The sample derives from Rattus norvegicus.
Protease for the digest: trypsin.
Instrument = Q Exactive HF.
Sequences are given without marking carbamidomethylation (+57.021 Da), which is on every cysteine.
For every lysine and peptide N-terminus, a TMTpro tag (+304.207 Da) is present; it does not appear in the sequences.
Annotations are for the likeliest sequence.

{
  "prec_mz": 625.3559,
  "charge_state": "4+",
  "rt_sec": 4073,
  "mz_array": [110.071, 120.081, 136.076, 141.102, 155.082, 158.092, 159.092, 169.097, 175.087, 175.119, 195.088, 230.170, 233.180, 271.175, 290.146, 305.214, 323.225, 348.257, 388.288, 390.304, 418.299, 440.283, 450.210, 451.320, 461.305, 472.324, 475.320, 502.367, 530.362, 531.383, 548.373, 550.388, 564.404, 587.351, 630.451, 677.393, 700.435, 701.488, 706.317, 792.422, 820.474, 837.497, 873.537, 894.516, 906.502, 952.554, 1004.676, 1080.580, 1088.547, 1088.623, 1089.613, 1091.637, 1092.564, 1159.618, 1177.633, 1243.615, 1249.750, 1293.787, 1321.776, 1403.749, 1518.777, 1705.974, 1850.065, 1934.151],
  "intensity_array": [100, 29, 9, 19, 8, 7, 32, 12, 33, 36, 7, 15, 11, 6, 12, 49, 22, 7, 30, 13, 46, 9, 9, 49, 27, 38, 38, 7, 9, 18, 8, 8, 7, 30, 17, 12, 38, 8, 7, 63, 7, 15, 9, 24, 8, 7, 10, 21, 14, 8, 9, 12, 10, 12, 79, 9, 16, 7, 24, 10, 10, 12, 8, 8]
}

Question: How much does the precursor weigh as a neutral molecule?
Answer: 2497.394 Da, i.e. (m/z − 1.00728) × 4.

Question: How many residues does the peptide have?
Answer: Residues: 17.

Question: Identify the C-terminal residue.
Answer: The residue is arginine (R).

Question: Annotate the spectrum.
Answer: y1 (175.12); y4 (472.32); y5 (587.35); y6 (700.44); y7 (837.50); y8 (894.52); y10 (1080.58); y11 (1177.63); b1 (418.30); b2 (475.32); b3 (677.39); b4 (792.42); b6 (1321.78); y1-NH3 (158.09); y2-NH3 (271.18); y7-NH3 (820.47); y11-H2O (1159.62); a1 (390.30); a6 (1293.79); int. PG (155.08); int. GH (195.09); int. PK-CO (502.37); int. PK (530.36); imm(H) (110.07); imm(W) (159.09); cleaved tag (305.21)

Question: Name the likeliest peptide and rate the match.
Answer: LGW[Oxidation]DPKPGEGHLDALLR - 90%

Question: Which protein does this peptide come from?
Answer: Aminopeptidase (Npepps, F1M9V7), residues 691 to 707.